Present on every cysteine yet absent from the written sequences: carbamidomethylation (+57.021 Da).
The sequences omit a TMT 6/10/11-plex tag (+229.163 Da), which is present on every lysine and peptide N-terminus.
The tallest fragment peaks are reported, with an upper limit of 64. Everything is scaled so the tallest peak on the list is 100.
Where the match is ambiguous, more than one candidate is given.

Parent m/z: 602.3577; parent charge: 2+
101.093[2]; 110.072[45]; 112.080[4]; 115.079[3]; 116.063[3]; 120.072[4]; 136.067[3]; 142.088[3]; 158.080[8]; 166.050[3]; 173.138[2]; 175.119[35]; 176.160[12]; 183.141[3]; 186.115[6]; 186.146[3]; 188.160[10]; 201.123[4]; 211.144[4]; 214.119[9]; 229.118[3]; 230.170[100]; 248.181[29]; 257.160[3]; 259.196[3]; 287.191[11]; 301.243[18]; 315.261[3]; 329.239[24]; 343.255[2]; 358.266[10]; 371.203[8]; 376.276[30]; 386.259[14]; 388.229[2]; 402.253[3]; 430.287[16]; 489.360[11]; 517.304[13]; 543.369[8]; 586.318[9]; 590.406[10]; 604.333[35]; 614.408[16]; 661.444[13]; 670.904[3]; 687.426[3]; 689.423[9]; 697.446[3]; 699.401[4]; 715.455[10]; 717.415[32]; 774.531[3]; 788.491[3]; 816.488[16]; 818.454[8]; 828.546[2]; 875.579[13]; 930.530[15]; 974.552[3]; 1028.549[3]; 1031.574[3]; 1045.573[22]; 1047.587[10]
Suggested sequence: GVMSLVNVR (prob. 0.99)
PTMs: only the fixed ones
Monoisotopic mass: 1202.7008 Da
Precursor mass error: +0.0 ppm
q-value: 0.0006
Organism: Homo sapiens
Measured neutral mass: 1202.701 Da
Residues the ladder does not order: none
Fragment annotation: 175.12 is y1; 230.17 is cleaved tag; 257.16 is y2-NH3; 259.20 is a1; 287.19 is b1; 358.27 is a2; 371.20 is y3-NH3; 386.26 is b2; 388.23 is y3; 517.30 is b3; 586.32 is b4-H2O; 604.33 is b4; 689.42 is a5; 699.40 is b5-H2O; 717.42 is b5; 788.49 is a6; 816.49 is b6; 818.45 is y7; 930.53 is b7

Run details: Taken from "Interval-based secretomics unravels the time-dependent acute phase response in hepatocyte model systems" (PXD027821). Sample species: Homo sapiens. Conditions of this sample: material: secretome (cell culture supernatant). Proteins were digested with trypsin. MS instrument: Q Exactive.